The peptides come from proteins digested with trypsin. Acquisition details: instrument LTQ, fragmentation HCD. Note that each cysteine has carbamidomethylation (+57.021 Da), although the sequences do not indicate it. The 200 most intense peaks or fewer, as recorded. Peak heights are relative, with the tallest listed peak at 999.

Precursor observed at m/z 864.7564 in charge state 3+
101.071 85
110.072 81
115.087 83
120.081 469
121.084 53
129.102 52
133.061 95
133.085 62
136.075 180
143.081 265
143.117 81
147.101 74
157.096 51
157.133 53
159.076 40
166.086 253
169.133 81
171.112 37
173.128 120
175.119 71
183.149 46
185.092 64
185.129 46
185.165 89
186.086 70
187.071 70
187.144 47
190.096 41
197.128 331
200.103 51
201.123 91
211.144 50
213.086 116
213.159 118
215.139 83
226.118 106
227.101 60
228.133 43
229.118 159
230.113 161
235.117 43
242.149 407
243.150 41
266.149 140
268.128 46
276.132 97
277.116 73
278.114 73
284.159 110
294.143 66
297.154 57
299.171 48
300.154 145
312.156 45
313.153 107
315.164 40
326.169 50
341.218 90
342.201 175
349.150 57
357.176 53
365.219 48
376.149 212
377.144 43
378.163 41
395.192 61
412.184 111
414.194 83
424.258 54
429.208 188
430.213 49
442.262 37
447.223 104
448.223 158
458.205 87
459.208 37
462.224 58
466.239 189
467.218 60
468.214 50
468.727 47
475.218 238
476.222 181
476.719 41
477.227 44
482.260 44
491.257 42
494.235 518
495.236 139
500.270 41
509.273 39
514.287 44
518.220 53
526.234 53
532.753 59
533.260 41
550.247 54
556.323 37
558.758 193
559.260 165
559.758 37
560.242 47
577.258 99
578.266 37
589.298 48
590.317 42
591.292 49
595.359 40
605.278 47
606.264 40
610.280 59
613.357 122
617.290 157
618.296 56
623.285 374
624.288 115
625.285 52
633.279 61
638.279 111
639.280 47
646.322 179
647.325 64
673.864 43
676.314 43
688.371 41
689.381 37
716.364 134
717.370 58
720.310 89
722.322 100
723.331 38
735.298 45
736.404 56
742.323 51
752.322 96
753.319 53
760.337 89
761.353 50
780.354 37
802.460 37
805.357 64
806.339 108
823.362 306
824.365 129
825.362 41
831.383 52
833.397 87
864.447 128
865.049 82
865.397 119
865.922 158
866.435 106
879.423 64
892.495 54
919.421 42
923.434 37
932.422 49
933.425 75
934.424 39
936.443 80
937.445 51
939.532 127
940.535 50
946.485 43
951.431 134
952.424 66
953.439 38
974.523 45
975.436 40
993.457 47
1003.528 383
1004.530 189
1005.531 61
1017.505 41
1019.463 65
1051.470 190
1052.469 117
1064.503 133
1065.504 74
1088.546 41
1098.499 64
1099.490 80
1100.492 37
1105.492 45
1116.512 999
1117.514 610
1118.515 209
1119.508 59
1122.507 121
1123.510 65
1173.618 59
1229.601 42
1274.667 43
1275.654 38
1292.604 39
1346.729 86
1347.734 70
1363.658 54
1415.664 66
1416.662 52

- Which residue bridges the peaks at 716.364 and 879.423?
  The peaks are 163.059 apart, matching tyrosine (Y) with residue mass 163.063.

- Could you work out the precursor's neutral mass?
  2591.247 Da, calculated as (m/z − 1.00728) × 3.

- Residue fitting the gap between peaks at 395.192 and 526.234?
  Delta = 131.042; match: methionine (M) (residue mass 131.040).

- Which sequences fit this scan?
  1. AAVPDYVYNAIDALPSTAHPMTQF (confidence 99%)

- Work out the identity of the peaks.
  1116.512 y10
1117.514 y10 iso1
494.235 int. PSTAH
120.081 imm F
242.149 b3
623.285 y5
143.081 b2
166.086 y1
475.218 int. VPDY
376.149 int. PDY
1118.515 y10 iso2
558.758 y10++
136.075 imm Y
559.260 y10++ iso1
617.290 b6
300.154 int. AID
495.236 int. PSTAH iso1
716.364 b7
1064.503 b10
624.288 y5 iso1
638.279 int. PDYVY
276.132 y2-H2O
752.322 int. PDYVYN
760.337 y6
458.205 y8-NH3++
101.071 imm Q
414.194 int. NAID
115.087 a2
110.072 imm H
1099.490 y10-NH3
1065.504 b10 iso1
277.116 y2-NH3
294.143 y2
1415.664 y13
1019.463 y9
879.423 b8
1098.499 y10-H2O
395.192 y3
717.370 b7 iso1
349.150 int. YNA
618.296 b6 iso1
550.247 y10-NH3++
1363.658 b13
753.319 int. PDYVYN iso1
121.084 imm F iso1
357.176 int. PSTA
526.234 y4
1416.662 y13 iso1
831.383 y7
742.323 y6-H2O
932.422 y8
299.171 int. NAI
589.298 a6
605.278 y5-H2O
993.457 b9
639.280 int. PDYVY iso1
312.156 int. VPD
1229.601 y11
243.150 b3 iso1
378.163 y3-NH3
606.264 y5-NH3
1292.604 b12
1100.492 y10-NH3 iso1
559.758 y10++ iso2